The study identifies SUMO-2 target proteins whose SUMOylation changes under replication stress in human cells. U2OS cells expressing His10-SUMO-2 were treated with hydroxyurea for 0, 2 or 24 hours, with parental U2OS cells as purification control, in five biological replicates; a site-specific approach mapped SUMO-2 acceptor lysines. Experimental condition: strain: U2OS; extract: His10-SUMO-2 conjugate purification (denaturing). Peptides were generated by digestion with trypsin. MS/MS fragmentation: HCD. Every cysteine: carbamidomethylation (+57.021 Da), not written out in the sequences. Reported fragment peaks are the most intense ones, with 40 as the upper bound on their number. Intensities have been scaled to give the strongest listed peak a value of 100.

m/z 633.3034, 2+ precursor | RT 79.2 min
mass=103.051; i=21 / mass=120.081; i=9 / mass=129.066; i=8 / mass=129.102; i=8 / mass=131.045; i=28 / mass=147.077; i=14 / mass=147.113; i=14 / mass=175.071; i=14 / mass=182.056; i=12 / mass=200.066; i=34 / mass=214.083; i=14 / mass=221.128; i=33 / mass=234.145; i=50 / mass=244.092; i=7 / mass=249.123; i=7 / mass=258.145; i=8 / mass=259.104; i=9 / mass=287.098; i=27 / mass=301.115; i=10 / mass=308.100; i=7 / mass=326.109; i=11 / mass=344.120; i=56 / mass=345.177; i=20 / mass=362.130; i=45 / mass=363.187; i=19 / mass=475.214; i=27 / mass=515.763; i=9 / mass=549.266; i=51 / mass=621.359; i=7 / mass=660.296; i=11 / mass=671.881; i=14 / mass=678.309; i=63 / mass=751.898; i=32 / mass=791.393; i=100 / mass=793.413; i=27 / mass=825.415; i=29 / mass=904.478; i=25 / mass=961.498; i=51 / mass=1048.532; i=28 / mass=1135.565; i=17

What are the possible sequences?
(+43.01)-SSSGLLEWESK (confident)

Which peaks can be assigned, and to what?
147.113: y1
234.145: y2
363.187: y3
549.266: y4
678.309: y5
791.393: y6
904.478: y7
961.498: y8
1048.532: y9
1135.565: y10
131.045: b1
362.130: b4
475.214: b5
129.102: y1-H2O
345.177: y3-H2O
660.296: y5-H2O
515.763: y9-H2O²⁺
200.066: b2-H2O
287.098: b3-H2O
344.120: b4-H2O
103.051: a1
147.077: int SS-CO
175.071: int SS
258.145: int SGL

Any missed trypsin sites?
Missed sites: 0.